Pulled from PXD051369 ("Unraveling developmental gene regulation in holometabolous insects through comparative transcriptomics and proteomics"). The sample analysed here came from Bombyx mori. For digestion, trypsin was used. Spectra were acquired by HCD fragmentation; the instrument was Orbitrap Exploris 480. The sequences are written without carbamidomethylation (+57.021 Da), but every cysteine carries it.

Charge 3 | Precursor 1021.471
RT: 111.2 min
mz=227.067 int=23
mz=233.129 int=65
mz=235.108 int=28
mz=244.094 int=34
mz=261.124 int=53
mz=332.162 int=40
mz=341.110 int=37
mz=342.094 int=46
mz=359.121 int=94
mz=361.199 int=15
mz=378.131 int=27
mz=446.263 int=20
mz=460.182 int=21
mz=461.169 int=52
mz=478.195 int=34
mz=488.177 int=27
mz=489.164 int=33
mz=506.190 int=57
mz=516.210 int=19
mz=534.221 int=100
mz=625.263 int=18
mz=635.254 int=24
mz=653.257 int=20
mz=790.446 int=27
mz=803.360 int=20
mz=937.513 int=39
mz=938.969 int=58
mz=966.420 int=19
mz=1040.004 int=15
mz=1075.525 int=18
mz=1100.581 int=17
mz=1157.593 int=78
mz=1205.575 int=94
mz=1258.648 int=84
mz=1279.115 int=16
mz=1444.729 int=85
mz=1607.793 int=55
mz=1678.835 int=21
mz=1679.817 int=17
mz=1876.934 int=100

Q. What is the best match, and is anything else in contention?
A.
- QDDFFPYASDPTAYWTGYFTSRPTTK (confidence 0.99)

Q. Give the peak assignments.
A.
1876.934 y16
534.221 internal PYASD
1205.575 y21++
359.121 b3
1444.729 y12
1258.648 y11
1157.593 y10
233.129 internal PY-CO
938.969 y16++
506.190 b4
1607.793 y13
261.124 internal PY
342.094 b3-NH3
332.162 internal PYA
937.513 y8
341.110 b3-H2O
244.094 b2
478.195 a4
489.164 b4-NH3
235.108 internal YA
378.131 internal DDF
488.177 b4-H2O
790.446 y7
635.254 b5-H2O
227.067 b2-NH3
1678.835 y14
653.257 b5
446.263 y4
1075.525 y19++
625.263 a5
1100.581 y9
1279.115 y22++
1040.004 y18++

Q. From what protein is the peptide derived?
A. Alpha-mannosidase (A0A8R2QVI5), residues 361 to 386 (other genes whose proteins hold it: 3).

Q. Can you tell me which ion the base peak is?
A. The signal at m/z 1876.934 is annotated y16: the last 16 residues (PTAYWTGYFTSRPTTK), charge 1+.

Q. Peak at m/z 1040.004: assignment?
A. m/z: 1040.004 | Ion: y18++ | Description: the last 18 residues (SDPTAYWTGYFTSRPTTK), charge 2+

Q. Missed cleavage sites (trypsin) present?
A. None.